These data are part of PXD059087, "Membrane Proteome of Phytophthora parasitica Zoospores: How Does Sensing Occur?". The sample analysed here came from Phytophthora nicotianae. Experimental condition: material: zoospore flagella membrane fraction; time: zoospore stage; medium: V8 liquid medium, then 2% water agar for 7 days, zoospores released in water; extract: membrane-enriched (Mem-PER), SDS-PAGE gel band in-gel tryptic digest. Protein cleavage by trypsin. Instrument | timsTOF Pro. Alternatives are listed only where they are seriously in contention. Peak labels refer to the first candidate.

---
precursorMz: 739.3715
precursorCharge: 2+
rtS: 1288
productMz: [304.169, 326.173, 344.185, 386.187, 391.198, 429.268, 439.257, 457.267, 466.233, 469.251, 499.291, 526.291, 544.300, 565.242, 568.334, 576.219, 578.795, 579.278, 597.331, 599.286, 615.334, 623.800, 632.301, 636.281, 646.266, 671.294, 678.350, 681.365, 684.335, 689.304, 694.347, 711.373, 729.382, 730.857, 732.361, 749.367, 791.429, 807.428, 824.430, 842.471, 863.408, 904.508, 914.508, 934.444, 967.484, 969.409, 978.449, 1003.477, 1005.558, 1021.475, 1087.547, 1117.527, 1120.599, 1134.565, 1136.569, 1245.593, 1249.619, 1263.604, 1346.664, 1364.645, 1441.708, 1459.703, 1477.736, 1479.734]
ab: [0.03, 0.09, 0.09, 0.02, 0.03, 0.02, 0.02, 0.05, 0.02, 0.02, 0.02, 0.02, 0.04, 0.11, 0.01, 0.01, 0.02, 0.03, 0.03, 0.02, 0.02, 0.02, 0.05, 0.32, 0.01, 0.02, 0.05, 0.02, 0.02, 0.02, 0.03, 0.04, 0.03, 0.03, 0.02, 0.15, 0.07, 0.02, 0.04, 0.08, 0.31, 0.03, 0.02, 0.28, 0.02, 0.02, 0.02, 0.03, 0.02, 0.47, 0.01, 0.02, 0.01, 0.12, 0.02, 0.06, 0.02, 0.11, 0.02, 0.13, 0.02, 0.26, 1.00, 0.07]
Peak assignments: 391.198 [y3 +SER], 565.242 [y4 +C[Propionamide]], 636.281 [y5 +A], 749.367 [y6 +I], 863.408 [y7 +N], 934.444 [y8 +A], 1021.475 [y9 +S], 1134.565 [y10 +L], 1263.604 [y11 +E], 632.301 [y11++], 1364.645 [y12 +T], 344.185 [b3 +LTE], 457.267 [b4 +L], 544.300 [b5 +S], 615.334 [b6 +A], 729.382 [b7 +N], 842.471 [b8 +I], 1087.547 [b10 +AC[Propionamide]], 1003.477 [y9-H2O], 1117.527 [y10-NH3], 1245.593 [y11-H2O], 623.800 [y11-NH3++], 326.173 [b3-H2O], 439.257 [b4-H2O], 526.291 [b5-H2O], 597.331 [b6-H2O], 711.373 [b7-H2O], 730.857 [parent-NH3++], 1477.736 [parent]
Suggested sequence: LTELSANIAC[Propionamide]SER
P(correct): 90%
Observed mass: 1476.728 Da
Residues whose order the peaks leave open: S11-R13